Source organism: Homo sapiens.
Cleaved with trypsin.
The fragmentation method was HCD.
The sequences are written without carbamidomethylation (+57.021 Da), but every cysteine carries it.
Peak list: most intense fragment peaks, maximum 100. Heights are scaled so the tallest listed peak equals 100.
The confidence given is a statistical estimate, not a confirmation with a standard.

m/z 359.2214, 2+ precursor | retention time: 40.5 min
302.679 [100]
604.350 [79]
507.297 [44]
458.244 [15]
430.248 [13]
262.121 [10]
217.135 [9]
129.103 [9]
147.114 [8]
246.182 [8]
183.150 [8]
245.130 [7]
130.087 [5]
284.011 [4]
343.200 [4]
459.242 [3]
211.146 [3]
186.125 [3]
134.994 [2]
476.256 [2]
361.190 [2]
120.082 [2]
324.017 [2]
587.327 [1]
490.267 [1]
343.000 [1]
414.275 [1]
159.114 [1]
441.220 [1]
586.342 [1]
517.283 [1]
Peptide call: LPFNVK, probability 95%
Modified residues: none
Molecular formula: C35H56N8O8
Calculated monoisotopic mass: 716.4221 Da
Precursor error: +8.5 ppm
Ion assignments:
  147.114 y(1)+
  246.182 y(2)+
  507.297 y(4)+
  604.350 y(5)+
  302.679 y(5)++
  211.146 b(2)+
  129.103 y(1)-H2O+
  130.087 y(1)-NH3+
  343.200 y(3)-NH3+
  490.267 y(4)-NH3+
  587.327 y(5)-NH3+
  183.150 a(2)+
  217.135 int PF-CO
  245.130 int PF
  262.121 int FN
  361.190 int FNV
  458.244 int PFNV
  120.082 imm(F)